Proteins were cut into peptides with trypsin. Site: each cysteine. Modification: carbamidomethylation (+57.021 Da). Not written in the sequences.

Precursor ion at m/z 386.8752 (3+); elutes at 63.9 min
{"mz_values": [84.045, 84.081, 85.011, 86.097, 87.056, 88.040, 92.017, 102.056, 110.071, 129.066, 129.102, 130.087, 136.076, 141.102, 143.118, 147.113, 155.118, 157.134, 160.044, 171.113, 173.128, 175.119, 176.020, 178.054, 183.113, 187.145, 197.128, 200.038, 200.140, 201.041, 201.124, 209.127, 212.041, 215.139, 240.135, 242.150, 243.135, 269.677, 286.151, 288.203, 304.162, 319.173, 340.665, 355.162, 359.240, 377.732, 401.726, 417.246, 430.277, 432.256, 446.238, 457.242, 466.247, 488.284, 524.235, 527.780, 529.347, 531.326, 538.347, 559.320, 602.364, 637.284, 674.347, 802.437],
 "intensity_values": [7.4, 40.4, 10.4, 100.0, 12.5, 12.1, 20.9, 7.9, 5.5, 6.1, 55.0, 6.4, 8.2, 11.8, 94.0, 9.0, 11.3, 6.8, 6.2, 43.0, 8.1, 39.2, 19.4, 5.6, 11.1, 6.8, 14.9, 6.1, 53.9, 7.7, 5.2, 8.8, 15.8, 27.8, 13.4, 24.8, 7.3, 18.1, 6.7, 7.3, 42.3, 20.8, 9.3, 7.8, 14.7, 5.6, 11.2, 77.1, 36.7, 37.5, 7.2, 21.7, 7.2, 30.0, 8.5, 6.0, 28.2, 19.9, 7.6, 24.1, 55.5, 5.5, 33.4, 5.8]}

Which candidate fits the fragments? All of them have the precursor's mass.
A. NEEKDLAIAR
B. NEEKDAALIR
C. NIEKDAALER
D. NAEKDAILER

Chosen: C (NIEKDAALER). Matched ions (b and y): 4 for A, 2 for B, 10 for C and 4 for D.

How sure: 99%
Marked peaks:
* 175.119 = y1
* 304.162 = y2
* 417.246 = y3
* 209.127 = y3^2
* 488.284 = y4
* 559.320 = y5
* 674.347 = y6
* 802.437 = y7
* 401.726 = y7^2
* 466.247 = y8^2
* 286.151 = y2-H2O
* 457.242 = y8-H2O^2
* 87.056 = a1
* 200.140 = a2
* 84.045 = E-H2O immonium
* 84.081 = K-NH3 immonium
* 86.097 = L/I immonium
* 88.040 = D immonium
* 102.056 = E immonium